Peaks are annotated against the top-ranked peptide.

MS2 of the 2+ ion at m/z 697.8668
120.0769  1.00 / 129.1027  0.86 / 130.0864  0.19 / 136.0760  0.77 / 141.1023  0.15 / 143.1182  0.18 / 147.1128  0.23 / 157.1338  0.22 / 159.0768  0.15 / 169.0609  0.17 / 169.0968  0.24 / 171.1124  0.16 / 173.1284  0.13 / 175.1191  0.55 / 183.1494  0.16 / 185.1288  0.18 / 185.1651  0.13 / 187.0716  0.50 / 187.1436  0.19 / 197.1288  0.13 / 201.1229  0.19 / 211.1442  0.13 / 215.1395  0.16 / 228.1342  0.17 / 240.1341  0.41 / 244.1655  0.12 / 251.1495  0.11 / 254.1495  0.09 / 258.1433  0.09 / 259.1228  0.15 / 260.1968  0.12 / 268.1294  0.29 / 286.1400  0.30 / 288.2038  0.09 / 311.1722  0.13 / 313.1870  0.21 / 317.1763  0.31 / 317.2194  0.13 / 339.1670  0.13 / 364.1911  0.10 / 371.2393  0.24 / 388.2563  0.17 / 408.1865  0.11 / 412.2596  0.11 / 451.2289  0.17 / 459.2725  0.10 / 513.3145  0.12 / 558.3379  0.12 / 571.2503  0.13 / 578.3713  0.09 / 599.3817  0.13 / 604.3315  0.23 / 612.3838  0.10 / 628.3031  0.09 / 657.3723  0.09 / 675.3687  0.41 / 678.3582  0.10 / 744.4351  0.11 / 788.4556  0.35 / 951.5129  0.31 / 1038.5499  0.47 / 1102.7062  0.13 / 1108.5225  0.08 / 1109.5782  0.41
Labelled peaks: 136.08 = immonium Y | 159.08 = a2 | 169.06 = b2-H2O | 187.07 = b2 | 228.13 = int. GVA | 258.14 = a3 | 260.20 = y2 | 268.13 = b3-H2O | 286.14 = b3 | 317.22 = y3 | 339.17 = b4-H2O | 388.26 = y4 | 604.33 = y6 | 675.37 = y7 | 788.46 = y8 | 951.51 = y9 | 1038.55 = y10 | 1109.58 = y11
Peptide call: EGVASYLASEAGKL
Confidence: 0.99
Close rivals: none
Modifications: none; Calculated mass: 1393.7089 Da; Precursor error: +7.3 ppm; Explained intensity: 37%; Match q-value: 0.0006; Species: Candidatus Methylomirabilis; Observed mass: 1393.719 Da; Order not shown by the fragments: E1-G2, S9-E10, K13-L14

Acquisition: The sample is from Candidatus Methylomirabilis lanthanidiphila. The sample: material: enriched S-layer patches from bioreactor enrichment culture; medium: nitrite mineral medium with methane; extract: S-layer enrichment (SDS boiling, ultracentrifugation). The digest was prepared with trypsin. Acquisition instrument: Q Exactive.